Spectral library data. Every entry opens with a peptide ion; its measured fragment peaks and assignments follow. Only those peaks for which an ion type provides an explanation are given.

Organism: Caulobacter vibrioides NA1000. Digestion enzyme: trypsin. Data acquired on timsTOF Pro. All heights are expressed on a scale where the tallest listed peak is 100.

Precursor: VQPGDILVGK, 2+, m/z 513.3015
228.13 = 1 (b2)
270.11 = 5 (PGD internal)
303.20 = 4 (y3)
383.19 = 7 (PGDI internal)
399.22 = 1 (GDIL internal)
416.28 = 2 (y4)
496.27 = 13 (PGDIL internal)
529.37 = 3 (y5)
595.34 = 9 (PGDILV internal)
644.39 = 2 (y6)
701.42 = 8 (y7)
705.39 = 1 (b7-H2O)
780.46 = 2 (y8-H2O)
798.47 = 100 (y8)
908.52 = 6 (y9-H2O)
909.51 = 2 (y9-NH3)
Assignment confidence: near certain